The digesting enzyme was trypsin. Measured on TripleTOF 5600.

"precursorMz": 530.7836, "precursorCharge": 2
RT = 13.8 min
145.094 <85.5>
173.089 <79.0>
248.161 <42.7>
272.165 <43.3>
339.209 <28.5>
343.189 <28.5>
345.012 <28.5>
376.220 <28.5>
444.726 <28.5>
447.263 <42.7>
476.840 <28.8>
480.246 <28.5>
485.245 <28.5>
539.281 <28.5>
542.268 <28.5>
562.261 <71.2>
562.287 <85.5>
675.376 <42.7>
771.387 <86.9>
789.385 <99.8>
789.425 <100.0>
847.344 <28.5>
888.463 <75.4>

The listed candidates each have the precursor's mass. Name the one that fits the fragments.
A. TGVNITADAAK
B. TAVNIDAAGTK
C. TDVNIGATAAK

Candidate B: TAVNIDAAGTK.

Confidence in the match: 99%
Peak identities:
145.094 a(2)
173.089 b(2)
248.161 y(2)
272.165 b(3)
376.220 y(4)
444.726 y(9)^2
447.263 y(5)
480.246 y(10)^2
562.287 y(6)
675.376 y(7)
771.387 y(8)-18
789.425 y(8)
888.463 y(9)